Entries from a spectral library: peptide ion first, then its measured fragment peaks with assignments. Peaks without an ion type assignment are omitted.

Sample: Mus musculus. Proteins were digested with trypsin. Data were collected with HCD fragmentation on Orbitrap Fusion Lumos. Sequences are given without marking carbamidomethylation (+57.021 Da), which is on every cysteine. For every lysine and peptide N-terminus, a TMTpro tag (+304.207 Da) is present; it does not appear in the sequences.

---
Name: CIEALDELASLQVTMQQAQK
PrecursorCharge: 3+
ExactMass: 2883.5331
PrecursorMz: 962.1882
mzs: [245.077,305.215,358.161,451.320,562.350,578.332,579.379,650.415,707.374,778.406,891.496,906.532,1006.519,1037.580,1135.564,1138.617,1248.652,1319.678]
intensities: [218,187,229,656,198,245,501,526,520,796,460,314,317,199,1000,236,398,242]
annotation: ["DE internal","cleaved tag","LDE internal","y1","y2-NH3","b2","y2","y3","b3","b4","b5","y5","b6","y6","b7","y7","b8","b9"]
ID confidence: confident, 99%